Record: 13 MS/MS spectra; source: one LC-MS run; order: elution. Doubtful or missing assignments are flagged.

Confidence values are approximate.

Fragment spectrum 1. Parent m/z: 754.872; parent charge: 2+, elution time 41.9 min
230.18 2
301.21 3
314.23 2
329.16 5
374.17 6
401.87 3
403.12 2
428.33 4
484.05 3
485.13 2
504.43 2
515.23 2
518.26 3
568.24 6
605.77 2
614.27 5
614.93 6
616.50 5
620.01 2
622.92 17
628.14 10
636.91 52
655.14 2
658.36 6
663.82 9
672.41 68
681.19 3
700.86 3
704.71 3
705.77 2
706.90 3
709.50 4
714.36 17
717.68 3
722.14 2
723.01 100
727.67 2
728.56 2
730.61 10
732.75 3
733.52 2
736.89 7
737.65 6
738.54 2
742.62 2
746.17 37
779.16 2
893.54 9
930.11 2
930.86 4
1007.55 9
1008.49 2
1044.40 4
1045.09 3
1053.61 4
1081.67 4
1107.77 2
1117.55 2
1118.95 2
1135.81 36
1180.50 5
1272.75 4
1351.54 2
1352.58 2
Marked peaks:
- 374.17: y3+
- 1081.67: y9+
- 1180.50: y10+
- 329.16: b1+
- 428.33: b2+
- 616.50: b4+
- 730.61: b5+
- 1007.55: b7+
- 1135.81: b8+
- 1272.75: b9+
- 636.91: b9++
- 672.41: b10++
- 628.14: b9-H2O++
- 301.21: a1+
- 663.82: b10-H2O++ or b10-NH3++
- 893.54: b6+ or y7+
- 746.17: parent-H2O++
- 1008.49: b7+ isotope
Interpretation: [TMT6plex]-VVSTNYNQHAM[Oxidation] (0.99)
Bond coverage: 8 of 10 | Source protein: Neutrophil gelatinase-associated lipocalin (LCN2, P80188) | Residues: 130-140 | Taxon: Homo sapiens | Residues the ladder does not order: S3-T4, Y6-N7

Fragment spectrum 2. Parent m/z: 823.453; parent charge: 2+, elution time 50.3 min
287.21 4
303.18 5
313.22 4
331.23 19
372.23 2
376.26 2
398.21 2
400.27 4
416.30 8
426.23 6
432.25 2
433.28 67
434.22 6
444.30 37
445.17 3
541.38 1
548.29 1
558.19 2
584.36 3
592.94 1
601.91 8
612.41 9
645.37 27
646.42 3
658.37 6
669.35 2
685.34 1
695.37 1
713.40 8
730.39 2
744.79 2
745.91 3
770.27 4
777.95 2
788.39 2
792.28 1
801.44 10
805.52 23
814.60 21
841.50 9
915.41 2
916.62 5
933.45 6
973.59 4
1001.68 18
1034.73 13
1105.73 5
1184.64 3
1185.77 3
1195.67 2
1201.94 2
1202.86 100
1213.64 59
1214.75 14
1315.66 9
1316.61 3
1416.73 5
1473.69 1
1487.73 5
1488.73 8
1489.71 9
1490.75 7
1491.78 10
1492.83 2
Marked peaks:
- 376.26: y1+
- 433.28: y2+
- 548.29: y3+
- 645.37: y4+
- 805.52: y5+
- 933.45: y6+
- 1202.86: y9+
- 601.91: y9++
- 1315.66: y10+
- 658.37: y10++
- 331.23: b1+
- 444.30: b2+
- 541.38: b3+
- 612.41: b4+
- 713.40: b5+
- 841.50: b6+
- 1001.68: b7+
- 1213.64: b9+
- 788.39: y5-NH3+
- 1184.64: y9-H2O+
- 426.23: b2-H2O+
- 1195.67: b9-H2O+
- 303.18: a1+
- 584.36: a4+
- 973.59: a7+
- 416.30: a2+ or y2-NH3+
- 814.60: parent-H2O++
- 434.22: y2+ isotope
- 445.17: b2+ isotope
- 646.42: y4+ isotope
- 1185.77: y9-H2O+ isotope
- 1214.75: b9+ isotope
- 1316.61: y10+ isotope
Interpretation: [TMT6plex]-TLPATQC[Carbamidomethyl]PDGK[TMT6plex] (0.99)
Bond coverage: 10 of 10 | Residues the ladder does not order: none

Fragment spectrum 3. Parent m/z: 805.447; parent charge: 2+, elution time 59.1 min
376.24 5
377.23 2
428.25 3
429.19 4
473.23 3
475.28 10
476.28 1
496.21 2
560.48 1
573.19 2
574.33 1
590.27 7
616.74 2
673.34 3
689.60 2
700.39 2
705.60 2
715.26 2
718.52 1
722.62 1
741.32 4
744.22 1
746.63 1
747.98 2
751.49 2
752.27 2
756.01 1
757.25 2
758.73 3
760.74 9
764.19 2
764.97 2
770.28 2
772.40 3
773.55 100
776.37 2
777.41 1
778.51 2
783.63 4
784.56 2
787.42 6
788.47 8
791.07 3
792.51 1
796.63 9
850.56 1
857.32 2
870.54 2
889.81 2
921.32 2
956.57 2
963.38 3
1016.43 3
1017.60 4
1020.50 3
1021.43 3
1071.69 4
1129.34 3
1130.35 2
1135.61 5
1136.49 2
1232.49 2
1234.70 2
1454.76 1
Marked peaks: none
Interpretation: not identified

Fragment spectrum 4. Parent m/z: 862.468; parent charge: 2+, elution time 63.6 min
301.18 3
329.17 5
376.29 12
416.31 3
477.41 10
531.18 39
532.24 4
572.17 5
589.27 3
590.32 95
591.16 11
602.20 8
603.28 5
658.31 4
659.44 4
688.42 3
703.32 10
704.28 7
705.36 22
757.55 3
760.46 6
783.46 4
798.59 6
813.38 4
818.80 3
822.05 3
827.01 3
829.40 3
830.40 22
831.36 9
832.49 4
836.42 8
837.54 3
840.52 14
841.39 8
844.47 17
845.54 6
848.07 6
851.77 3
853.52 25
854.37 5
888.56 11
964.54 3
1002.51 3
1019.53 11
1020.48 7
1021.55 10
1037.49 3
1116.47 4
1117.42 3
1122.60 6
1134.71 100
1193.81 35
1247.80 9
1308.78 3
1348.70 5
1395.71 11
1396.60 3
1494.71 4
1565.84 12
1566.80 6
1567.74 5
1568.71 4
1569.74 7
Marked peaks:
- 376.29: y1+
- 477.41: y2+
- 590.32: y3+
- 705.36: y4+
- 836.42: y5+
- 964.54: y6+
- 1021.55: y7+
- 1122.60: y8+
- 1193.81: y9+
- 1308.78: y10+
- 1395.71: y11+
- 329.17: b1+
- 416.31: b2+
- 531.18: b3+
- 602.20: b4+
- 703.32: b5+
- 760.46: b6+
- 888.56: b7+
- 1019.53: b8+
- 1134.71: b9+
- 1247.80: b10+
- 1348.70: b11+
- 688.42: y4-NH3+
- 1002.51: b8-NH3+
- 1116.47: b9-H2O+
- 301.18: a1+
- 853.52: parent-H2O++
- 532.24: b3+ isotope
- 591.16: y3+ isotope
- 837.54: y5+ isotope
- 1020.48: b8+ isotope
- 1396.60: y11+ isotope
Interpretation: [TMT6plex]-VSDATGQMN[Deamidated]LTK[TMT6plex] (0.99)
Bond coverage: 11 of 11 | Source protein: Macrophage-capping protein (CAPG, P40121) | Residues: 254-265 | Taxon: Homo sapiens | Residues the ladder does not order: none

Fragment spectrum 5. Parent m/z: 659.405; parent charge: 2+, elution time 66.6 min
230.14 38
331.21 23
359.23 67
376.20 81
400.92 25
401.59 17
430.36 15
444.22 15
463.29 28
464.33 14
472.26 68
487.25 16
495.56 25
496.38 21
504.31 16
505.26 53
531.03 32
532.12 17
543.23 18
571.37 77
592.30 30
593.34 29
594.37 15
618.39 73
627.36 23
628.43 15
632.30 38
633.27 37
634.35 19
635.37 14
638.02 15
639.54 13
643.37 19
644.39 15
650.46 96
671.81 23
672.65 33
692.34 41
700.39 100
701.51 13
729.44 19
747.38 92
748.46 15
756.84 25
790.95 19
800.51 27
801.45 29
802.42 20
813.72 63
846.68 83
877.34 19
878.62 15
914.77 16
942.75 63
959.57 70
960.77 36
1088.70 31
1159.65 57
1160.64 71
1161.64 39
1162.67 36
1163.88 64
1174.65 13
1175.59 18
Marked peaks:
- 376.20: y1+
- 505.26: y2+
- 618.39: y3+
- 747.38: y4+
- 846.68: y5+
- 959.57: y6+
- 359.23: b1+
- 472.26: b2+
- 571.37: b3+
- 700.39: b4+
- 487.25: y2-H2O+
- 729.44: y4-H2O+
- 331.21: a1+
- 444.22: a2+
- 650.46: parent-H2O++
- 701.51: b4+ isotope
- 748.46: y4+ isotope
Interpretation: [TMT6plex]-Q[Deamidated]LVEIEK[TMT6plex] (0.99)
Bond coverage: 6 of 6 | Residues the ladder does not order: none

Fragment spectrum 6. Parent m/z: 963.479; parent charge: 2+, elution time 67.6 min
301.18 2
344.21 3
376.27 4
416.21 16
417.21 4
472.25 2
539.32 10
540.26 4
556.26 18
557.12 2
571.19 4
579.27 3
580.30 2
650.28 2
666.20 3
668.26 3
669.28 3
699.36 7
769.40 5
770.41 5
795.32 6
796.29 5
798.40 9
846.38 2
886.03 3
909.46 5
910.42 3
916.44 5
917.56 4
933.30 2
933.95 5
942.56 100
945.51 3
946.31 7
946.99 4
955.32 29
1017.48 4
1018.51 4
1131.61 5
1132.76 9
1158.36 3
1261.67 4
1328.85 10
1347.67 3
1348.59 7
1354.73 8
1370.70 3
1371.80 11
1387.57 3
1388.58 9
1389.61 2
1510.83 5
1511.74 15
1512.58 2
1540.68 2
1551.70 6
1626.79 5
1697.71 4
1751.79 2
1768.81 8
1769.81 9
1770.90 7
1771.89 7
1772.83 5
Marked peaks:
- 376.27: y1+
- 539.32: y2+
- 668.26: y3+
- 769.40: y4+
- 916.44: y5+
- 1017.48: y6+
- 1131.61: y7+
- 1347.67: y9+
- 1510.83: y10+
- 301.18: b1+
- 416.21: b2+
- 579.27: b3+
- 666.20: b4+
- 795.32: b5+
- 909.46: b6+
- 1387.57: b10+
- 650.28: y3-H2O+
- 1370.70: b10-NH3+
- 955.32: parent-NH3++
- 417.21: b2+ isotope
- 540.26: y2+ isotope
- 910.42: b6+ isotope
Interpretation: [TMT6plex]-ADYSENTFTEYK[TMT6plex] (0.99)
Bond coverage: 11 of 11 | Residues the ladder does not order: none

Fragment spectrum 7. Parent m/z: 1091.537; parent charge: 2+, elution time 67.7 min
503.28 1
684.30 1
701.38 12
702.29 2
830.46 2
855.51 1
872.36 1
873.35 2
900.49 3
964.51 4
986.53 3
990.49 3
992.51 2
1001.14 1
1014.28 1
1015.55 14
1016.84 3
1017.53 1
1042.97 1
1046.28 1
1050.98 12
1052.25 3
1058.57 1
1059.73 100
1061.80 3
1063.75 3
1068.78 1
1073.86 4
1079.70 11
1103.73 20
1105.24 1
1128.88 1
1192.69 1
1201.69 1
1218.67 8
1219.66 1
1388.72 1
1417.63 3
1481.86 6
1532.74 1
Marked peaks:
- 701.38: y4+
- 830.46: y5+
- 990.49: y6+
- 1103.73: y7+
- 1218.67: y8+
- 964.51: b7+
- 1079.70: b8+
- 1192.69: b9+
- 1481.86: b11+
- 702.29: y4+ isotope
- 1219.66: y8+ isotope
Interpretation: [TMT6plex]-LC[Carbamidomethyl]M[Oxidation]GSGLN[Deamidated]LC[Carbamidomethyl]EPNNK[TMT6plex] (0.99)
Bond coverage: 5 of 14 | Source protein: Serotransferrin (TF, P02787) | Residues: 516-530 | Taxon: Homo sapiens | Residues the ladder does not order: L1-L7, P12-K15

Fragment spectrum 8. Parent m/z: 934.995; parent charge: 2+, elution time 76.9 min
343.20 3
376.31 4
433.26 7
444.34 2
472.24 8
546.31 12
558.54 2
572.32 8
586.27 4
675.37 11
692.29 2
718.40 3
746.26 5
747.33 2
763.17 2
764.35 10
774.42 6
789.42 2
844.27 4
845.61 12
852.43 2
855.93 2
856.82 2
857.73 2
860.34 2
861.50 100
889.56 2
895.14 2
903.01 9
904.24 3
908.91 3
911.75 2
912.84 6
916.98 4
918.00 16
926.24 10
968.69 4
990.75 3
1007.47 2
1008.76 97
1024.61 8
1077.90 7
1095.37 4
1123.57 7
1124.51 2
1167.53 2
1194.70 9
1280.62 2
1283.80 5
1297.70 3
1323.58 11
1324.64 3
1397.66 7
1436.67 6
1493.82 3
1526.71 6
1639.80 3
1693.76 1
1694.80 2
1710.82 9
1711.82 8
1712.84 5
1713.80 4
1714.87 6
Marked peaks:
- 376.31: y1+
- 433.26: y2+
- 546.31: y3+
- 675.37: y4+
- 774.42: y5+
- 845.61: y6+
- 1008.76: y7+
- 1123.57: y8+
- 1397.66: y10+
- 1526.71: y11+
- 764.35: y11++
- 343.20: b1+
- 472.24: b2+
- 586.27: b3+
- 746.26: b4+
- 861.50: b5+
- 1024.61: b6+
- 1095.37: b7+
- 1194.70: b8+
- 1323.58: b9+
- 1436.67: b10+
- 1493.82: b11+
- 844.27: b5-NH3+
- 444.34: a2+
- 718.40: a4+
- 926.24: parent-H2O++
- 747.33: b4+ isotope
- 1124.51: y8+ isotope
- 1324.64: b9+ isotope
Interpretation: [TMT6plex]-LENC[Carbamidomethyl]N[Deamidated]YAVELGK[TMT6plex] (0.90); alternatively [TMT6plex]-IENC[Carbamidomethyl]N[Deamidated]YAVELGK[TMT6plex] (0.10)
I/L variants: identical fragment masses.
Bond coverage: 11 of 11 | Residues the ladder does not order: none

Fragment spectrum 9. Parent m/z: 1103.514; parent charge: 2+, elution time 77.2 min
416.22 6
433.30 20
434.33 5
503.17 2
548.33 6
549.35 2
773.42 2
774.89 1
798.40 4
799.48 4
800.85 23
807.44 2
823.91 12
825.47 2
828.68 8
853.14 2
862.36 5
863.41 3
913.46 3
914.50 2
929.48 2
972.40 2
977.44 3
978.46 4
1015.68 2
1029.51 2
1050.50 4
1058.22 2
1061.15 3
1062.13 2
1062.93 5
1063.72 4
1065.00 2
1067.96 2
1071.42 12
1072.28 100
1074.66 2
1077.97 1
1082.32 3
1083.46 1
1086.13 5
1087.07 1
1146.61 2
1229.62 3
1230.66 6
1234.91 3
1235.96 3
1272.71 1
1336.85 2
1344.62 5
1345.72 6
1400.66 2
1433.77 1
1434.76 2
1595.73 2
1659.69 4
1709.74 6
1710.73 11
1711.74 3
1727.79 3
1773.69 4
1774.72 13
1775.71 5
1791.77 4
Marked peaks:
- 433.30: y2+
- 548.33: y3+
- 807.44: y5+
- 1229.62: y8+
- 1344.62: y9+
- 503.17: b3+
- 862.36: b6+
- 977.44: b7+
- 1773.69: b13+
- 434.33: y2+ isotope
- 549.35: y3+ isotope
- 863.41: b6+ isotope
Interpretation: [TMT6plex]-ADSPM[Oxidation]DDFFQC[Carbamidomethyl]VN[Deamidated]GK[TMT6plex] (0.80); alternatively something else (0.20)

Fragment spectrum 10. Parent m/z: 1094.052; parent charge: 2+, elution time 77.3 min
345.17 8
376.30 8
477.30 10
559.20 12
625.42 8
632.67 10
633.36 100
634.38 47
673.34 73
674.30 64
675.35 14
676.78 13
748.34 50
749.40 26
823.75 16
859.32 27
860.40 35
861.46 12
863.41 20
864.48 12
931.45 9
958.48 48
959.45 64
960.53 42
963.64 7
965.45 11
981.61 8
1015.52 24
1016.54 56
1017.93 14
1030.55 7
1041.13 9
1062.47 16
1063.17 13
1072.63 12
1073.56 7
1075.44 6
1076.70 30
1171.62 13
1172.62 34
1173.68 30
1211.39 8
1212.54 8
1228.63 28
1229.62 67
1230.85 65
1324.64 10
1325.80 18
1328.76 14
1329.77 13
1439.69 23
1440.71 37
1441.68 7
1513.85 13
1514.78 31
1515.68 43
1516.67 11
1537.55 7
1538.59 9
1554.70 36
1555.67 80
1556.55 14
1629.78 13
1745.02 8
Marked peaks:
- 376.30: y1+
- 477.30: y2+
- 633.36: y4+
- 748.34: y5+
- 863.41: y6+
- 1075.44: y8+
- 1172.62: y9+
- 1229.62: y10+
- 1328.76: y11+
- 1514.78: y12+
- 1629.78: y13+
- 345.17: b1+
- 673.34: b4+
- 859.32: b5+
- 958.48: b6+
- 1015.52: b7+
- 1324.64: b10+
- 1439.69: b11+
- 1554.70: b12+
- 1537.55: b12-NH3+
- 634.38: y4+ isotope
- 749.40: y5+ isotope
- 864.48: y6+ isotope
- 1173.68: y9+ isotope
- 1329.77: y11+ isotope
Interpretation: [TMT6plex]-DVNDWVGPPN[Deamidated]DN[Deamidated]GVTK[TMT6plex] (0.95)
Bond coverage: 12 of 15 | Source protein: Alpha-amylase 1A (AMY1A, P0DUB6) | Residues: 368-383 | Taxon: Homo sapiens | Residues the ladder does not order: V2-N3, P9-N10, G13-V14

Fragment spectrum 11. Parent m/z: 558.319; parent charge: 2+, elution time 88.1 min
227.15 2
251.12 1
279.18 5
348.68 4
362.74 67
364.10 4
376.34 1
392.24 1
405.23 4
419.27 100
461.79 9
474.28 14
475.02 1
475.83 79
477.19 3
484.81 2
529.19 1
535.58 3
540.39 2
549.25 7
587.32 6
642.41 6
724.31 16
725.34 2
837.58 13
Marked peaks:
- 279.18: y2+
- 392.24: y3+
- 642.41: y5+
- 474.28: b2+
- 587.32: b3+
- 724.31: b4+
- 362.74: b4++
- 837.58: b5+
- 419.27: b5++
- 475.83: b6++
- 549.25: parent-H2O++
- 725.34: b4+ isotope
Interpretation: [TMT6plex]-EDLHILF (0.99)
Bond coverage: 5 of 6 | Source protein: Lupus La protein (SSB, P05455) | Residues: 247-253 | Taxon: Homo sapiens | Residues the ladder does not order: E1-D2

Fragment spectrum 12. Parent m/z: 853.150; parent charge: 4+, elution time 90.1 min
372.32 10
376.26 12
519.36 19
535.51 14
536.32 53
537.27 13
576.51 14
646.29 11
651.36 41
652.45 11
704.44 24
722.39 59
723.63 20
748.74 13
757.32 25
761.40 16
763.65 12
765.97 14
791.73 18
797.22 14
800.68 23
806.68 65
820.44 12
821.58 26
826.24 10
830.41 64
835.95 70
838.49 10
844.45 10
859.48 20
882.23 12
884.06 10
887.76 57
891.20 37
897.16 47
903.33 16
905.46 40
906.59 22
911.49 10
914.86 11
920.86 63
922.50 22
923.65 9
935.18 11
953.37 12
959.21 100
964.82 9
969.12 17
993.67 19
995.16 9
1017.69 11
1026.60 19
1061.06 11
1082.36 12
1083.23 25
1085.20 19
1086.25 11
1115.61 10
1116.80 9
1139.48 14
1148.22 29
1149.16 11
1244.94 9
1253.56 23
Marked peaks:
- 376.26: y1+
- 536.32: y2+
- 651.36: y3+
- 722.39: y4+
- 922.50: y6+
- 993.67: y7+
- 1148.22: y18++
- 372.32: b2+
- 519.36: b3+
- 704.44: b5+
- 761.40: b6+
- 905.46: b8+
- 1115.61: b10+
- 821.58: b14++
- 935.18: b16++
- 830.41: b7-H2O+
- 1085.20: b19-H2O++
- 820.44: a7+
- 537.27: y2+ isotope
- 652.45: y3+ isotope
- 906.59: b8+ isotope
- 923.65: y6+ isotope
Interpretation: [TMT6plex]-AAFGQGSGPIMLDEVQC[Carbamidomethyl]TGTEASLADC[Carbamidomethyl]K[TMT6plex] plus a calcium ion in place of two protons (+37.947 Da), site not determined (0.90)
Source protein: Galectin-3-binding protein (LGALS3BP, Q08380) | Residues: 77-104 | Taxon: Homo sapiens

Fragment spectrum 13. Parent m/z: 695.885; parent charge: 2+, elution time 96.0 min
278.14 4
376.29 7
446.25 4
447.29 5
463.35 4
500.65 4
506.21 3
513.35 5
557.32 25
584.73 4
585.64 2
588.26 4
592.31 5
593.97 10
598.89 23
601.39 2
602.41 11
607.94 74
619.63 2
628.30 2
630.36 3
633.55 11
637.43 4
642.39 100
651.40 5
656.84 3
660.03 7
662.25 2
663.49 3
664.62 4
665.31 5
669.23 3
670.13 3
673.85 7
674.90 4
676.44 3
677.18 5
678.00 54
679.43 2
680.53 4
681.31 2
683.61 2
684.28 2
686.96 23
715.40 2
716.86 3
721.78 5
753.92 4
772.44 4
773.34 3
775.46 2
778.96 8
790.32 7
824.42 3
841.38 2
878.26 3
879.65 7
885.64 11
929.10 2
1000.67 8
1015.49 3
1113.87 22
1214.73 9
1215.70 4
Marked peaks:
- 278.14: y3+
- 506.21: y5+
- 772.44: b6+
- 885.64: b7+
- 1000.67: b8+
- 1113.87: b9+
- 1214.73: b10+
- 601.39: y6-H2O+
- 686.96: parent-H2O++
- 1215.70: b10+ isotope
Interpretation: [TMT6plex]-LGISGDIDLTSA (0.90)
Bond coverage: 5 of 11 | Source protein: Galectin-3 (LGALS3, P17931) | Residues: 234-245 | Taxon: Homo sapiens | Residues the ladder does not order: L1-D6, S11-A12

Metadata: Species of origin: Homo sapiens. BALF supernatant filtered, concentrated, albumin/IgG depleted, acetone precipitated, FASP trypsin digestion, TMT 10-plex labelling, pooled, C18 StageTip high-pH fractionation (10 fractions); nanoLC C18, Orbitrap Fusion Lumos, positive DDA SPS-MS3. Digestion: trypsin. The mass spectrometer used was Orbitrap Fusion Lumos, with CID as the fragmentation method. Fragment m/z values are accurate only to about 0.5.